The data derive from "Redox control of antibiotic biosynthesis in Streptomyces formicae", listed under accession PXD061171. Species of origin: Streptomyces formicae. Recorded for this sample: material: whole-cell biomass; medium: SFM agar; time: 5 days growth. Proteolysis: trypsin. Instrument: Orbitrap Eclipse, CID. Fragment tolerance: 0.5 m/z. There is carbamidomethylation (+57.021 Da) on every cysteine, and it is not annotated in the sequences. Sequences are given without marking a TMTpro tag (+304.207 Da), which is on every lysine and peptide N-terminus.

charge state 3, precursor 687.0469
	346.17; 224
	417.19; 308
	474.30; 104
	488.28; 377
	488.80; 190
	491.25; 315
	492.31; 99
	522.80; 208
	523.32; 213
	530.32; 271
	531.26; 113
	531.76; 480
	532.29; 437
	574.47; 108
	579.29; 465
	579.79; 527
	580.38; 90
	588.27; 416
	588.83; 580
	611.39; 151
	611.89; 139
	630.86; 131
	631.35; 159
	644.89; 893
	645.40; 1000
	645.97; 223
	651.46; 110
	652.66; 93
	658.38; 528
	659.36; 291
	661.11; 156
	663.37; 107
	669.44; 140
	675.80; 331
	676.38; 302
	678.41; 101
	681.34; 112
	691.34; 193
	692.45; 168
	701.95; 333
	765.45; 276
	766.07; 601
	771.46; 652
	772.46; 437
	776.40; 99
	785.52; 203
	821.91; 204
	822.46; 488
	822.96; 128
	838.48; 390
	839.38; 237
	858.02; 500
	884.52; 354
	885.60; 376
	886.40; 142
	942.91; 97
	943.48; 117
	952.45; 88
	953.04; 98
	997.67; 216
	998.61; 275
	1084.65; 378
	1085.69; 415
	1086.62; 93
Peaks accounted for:
mz,ion
346.17,y3
417.19,y4
488.28,b6++
491.25,b2
492.31,b2 isotope
530.32,y5
531.26,y5 isotope
531.76,b7++
588.27,b8++
611.39,y11++
644.89,b9++
658.38,y6
659.36,y6 isotope
663.37,a4
681.34,parent-H2O+++
691.34,b4
765.45,b11++
771.46,y7
821.91,b12++
838.48,b5
839.38,b5 isotope
884.52,y8
943.48,b15++
997.67,y9
1084.65,y10
Call: ADAEFHSLLIQLAGNR [high, 99%]
Theoretical neutral mass: 2058.1183 Da | Cleavages seen: 12 of 15 | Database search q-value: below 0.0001 | Protein match: Transcriptional regulator, GntR family (KY5_5952, A0A291QGN5) | Observed mass: 2058.119 Da | Residues the ladder does not order: A1-D2, A3-E4, G14-N15